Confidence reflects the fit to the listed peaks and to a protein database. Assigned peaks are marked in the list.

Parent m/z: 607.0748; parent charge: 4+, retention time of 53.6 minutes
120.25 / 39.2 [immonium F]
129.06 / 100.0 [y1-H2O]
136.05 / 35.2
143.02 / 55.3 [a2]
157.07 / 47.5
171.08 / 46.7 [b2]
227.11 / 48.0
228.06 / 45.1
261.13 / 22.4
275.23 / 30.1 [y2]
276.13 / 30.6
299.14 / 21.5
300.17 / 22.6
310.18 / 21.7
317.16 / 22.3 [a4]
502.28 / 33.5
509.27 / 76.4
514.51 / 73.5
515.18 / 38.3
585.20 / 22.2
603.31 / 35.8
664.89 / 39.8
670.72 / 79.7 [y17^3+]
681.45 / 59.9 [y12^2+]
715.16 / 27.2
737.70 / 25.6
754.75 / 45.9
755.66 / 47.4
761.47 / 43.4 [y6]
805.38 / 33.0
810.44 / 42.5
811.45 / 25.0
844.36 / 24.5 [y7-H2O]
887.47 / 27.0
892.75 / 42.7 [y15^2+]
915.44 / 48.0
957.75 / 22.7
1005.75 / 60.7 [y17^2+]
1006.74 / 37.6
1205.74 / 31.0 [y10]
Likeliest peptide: VASSAPEFQFGVTNKTPEFLKK - 90%
Modified residues: none
Theoretical neutral mass: 2424.2689 Da
Intensity explained: 39%
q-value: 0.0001
Precursor neutral mass: 2424.270 Da
Residues the ladder does not order: V1-A2, S3-A5, P6-E7, F8-F10, G11-V12, T13-T16, P17-L20

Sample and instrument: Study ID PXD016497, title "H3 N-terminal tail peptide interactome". The sample under study is from Xenopus laevis. Sample details: material: egg extract; extract: biotinylated H3.3 N-terminal tail peptide pull-down, streptavidin beads. Enzyme: trypsin. Instrument and fragmentation method: Orbitrap Fusion, HCD. Fragment m/z values are accurate only to about 0.5.